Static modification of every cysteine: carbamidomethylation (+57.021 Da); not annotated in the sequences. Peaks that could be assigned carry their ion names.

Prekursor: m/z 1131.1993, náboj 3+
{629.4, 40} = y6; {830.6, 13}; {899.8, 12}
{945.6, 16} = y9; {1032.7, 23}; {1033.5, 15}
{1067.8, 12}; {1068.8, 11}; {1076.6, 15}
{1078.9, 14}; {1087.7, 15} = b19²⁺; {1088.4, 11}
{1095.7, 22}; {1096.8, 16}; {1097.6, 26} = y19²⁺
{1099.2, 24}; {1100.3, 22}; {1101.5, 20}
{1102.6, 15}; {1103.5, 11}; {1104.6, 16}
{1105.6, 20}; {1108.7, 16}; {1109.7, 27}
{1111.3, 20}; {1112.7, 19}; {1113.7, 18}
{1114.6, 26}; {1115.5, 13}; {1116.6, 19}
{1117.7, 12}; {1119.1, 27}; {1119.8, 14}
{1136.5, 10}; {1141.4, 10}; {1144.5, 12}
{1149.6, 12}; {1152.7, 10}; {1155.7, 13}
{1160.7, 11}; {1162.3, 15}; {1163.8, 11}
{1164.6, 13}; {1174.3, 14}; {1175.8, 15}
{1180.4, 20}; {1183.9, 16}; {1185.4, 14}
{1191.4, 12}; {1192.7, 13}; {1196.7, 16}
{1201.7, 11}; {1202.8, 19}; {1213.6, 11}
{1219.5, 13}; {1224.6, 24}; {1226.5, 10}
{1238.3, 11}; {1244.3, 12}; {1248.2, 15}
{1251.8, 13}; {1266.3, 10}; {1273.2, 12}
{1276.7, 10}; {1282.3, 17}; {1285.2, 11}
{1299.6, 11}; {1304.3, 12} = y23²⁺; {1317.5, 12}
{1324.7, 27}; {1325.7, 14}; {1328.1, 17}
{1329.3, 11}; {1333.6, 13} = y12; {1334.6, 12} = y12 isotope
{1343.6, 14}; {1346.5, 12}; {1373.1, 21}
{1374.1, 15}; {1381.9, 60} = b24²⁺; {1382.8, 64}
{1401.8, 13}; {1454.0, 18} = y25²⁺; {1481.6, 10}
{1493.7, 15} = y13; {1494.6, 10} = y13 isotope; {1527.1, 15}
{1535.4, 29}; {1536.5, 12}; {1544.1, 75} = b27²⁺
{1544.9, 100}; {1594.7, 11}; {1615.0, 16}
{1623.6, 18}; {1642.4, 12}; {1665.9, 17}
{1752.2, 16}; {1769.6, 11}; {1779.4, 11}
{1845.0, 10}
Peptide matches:
- ATAELIWLN[Deamidated]GKEEEELACDWSDSNPNISAK - less likely

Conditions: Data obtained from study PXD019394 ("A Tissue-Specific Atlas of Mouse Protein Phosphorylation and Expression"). Species: Mus musculus. The protease used was trypsin. Run on LTQ Orbitrap, fragmented with CID. The fragment scans are low resolution (about ±0.5 m/z).